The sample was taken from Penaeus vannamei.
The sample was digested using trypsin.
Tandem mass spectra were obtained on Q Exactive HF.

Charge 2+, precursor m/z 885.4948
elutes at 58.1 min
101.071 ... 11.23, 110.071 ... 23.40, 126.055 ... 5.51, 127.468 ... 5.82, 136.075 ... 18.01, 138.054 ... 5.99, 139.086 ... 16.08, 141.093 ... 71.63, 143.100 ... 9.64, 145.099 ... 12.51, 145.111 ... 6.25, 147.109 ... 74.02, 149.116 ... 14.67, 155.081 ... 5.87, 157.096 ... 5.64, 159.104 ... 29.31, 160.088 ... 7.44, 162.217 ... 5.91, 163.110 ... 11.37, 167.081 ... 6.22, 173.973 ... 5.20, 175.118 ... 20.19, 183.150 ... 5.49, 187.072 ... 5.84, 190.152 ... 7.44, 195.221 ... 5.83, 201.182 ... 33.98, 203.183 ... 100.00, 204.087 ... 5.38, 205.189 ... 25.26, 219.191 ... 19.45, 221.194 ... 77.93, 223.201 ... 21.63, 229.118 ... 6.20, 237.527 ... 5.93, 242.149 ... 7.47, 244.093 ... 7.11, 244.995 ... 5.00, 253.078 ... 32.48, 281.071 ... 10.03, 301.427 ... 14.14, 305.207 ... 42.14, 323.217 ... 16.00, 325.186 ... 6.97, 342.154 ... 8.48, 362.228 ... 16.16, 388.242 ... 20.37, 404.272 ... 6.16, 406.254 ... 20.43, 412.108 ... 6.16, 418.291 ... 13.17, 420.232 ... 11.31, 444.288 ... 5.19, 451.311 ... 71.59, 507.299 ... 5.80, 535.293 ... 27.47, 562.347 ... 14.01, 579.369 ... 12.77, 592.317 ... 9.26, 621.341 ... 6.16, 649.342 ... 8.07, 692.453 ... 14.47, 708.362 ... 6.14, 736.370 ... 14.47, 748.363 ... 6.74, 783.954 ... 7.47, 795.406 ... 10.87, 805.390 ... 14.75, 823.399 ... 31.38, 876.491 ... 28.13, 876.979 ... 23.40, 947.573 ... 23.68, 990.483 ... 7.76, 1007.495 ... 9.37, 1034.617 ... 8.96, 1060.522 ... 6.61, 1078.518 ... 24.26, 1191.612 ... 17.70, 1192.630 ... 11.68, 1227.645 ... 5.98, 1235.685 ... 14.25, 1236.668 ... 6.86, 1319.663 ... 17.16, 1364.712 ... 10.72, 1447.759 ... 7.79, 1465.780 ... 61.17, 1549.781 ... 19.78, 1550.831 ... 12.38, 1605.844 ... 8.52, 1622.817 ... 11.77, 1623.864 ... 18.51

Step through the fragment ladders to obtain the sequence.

The precursor at m/z 885.4948 with charge 2+ has a neutral mass of 1768.975 Da.

y-ion ladder, read starting at the C-terminus, from H2O plus a proton (19.018):
y1 451.311: +432.293 = K(+304.21)
y2 579.369: +128.058 = Q
y3 692.453: +113.084 = L/I
y 947.573: +255.120 = a gap of unknown composition
y 1034.617: +87.044 = S
y 1235.685: +201.068 = a gap that could be N + S
y 1364.712: +129.027 = E
Remaining mass between the last y ion and MH+: 405.27 = T with the terminal +304.21

b series | from N-terminus | start H+ (1.007):
b1 406.254: +405.247 = T with the terminal +304.21
b2 535.293: +129.039 = E
b3 592.317: +57.024 = G
b4 649.342: +57.025 = G
b5 736.370: +87.028 = S
b6 823.399: +87.029 = S
b8 1007.495: +184.096 = a gap that could be P + S
b9 1078.518: +71.023 = A
b10 1191.612: +113.094 = L/I
b11 1319.663: +128.051 = Q
Mass difference, last b ion to MH+ minus H2O: 432.31 = K(+304.21)

These singly charged ions give only part of the sequence: [iTRAQ8plex]-TEGGSS(184.096 Da)ALQK[iTRAQ8plex]. Mass does not tell L from I, so L stands for either.

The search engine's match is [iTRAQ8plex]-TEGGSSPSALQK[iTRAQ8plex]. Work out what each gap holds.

184.096 Da is PS, whose residues add up to 184.085.
Calculated mass 1768.978 Da; observed 1768.975 Da.

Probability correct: 99%
Fragment assignments:
101.071	immonium Q
305.207	whole tag
406.254	b1+
451.311	y1+
507.299	a2+
535.293	b2+
562.347	y2-NH3+
579.369	y2+
592.317	b3+
621.341	a4+
649.342	b4+
692.453	y3+
736.370	b5+
795.406	a6+
805.390	b6-H2O+
823.399	b6+
876.491	precursor-H2O++
876.979	precursor-NH3++
947.573	y6+
1007.495	b8+
1034.617	y7+
1060.522	b9-H2O+
1078.518	b9+
1191.612	b10+
1235.685	y10+
1319.663	b11+
1364.712	y11+